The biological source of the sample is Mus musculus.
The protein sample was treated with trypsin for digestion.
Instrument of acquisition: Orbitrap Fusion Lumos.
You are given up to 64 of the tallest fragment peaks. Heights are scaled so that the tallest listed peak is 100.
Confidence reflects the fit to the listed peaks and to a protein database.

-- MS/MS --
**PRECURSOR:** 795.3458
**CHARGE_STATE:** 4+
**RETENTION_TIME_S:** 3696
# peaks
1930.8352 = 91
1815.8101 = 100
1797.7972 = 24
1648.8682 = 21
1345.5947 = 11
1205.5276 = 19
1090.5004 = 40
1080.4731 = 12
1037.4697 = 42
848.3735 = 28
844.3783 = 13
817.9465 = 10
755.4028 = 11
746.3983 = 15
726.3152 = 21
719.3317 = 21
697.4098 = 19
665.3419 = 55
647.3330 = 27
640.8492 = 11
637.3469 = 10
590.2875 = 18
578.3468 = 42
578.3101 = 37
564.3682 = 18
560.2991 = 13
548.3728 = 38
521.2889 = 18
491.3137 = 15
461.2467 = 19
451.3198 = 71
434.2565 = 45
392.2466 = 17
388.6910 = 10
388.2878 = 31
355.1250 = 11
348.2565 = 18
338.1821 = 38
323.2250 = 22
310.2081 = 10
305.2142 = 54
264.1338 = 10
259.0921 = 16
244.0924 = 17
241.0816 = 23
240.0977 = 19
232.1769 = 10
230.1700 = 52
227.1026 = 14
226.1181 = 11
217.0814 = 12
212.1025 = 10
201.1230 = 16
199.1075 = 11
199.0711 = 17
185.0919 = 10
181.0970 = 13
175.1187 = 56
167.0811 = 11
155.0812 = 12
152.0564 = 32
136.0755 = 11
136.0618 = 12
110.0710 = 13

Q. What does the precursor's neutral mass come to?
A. In daltons, 3177.354, from (m/z − 1.00728) × 4.

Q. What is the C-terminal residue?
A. Arginine, i.e. R.

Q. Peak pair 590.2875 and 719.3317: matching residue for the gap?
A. For a gap of 129.0442, the match is glutamate (E), with residue mass 129.0426.

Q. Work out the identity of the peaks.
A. y1 +R at 175.1187; y4 +NAT at 461.2467; y5 +E at 590.2875; y6 +E at 719.3317; y7 +E at 848.3735; y9 +LE at 1090.5004; y10 +D at 1205.5276; b1 +(tmtpro)-E at 434.2565; b2 +S at 521.2889; b3 +G at 578.3101; b4 +S at 665.3419; b7 +EQD at 1037.4697; y12-H3PO4 at 1345.5947; y15-H3PO4++ at 844.3783; y17-H3PO4 at 1815.8101; y18-H3PO4 at 1930.8352; b3-H2O at 560.2991; b4-H2O at 647.3330; a4 at 637.3469; internal SE-H2O at 199.0711; internal SE at 217.0814; internal EE-H2O at 241.0816; internal QD at 244.0924; internal EE at 259.0921; tag ion at 305.2142

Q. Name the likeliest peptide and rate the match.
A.
#1 (tmtpro)-ESGSEQDLDGAGERAS(ph)DLEEEENATR - 99%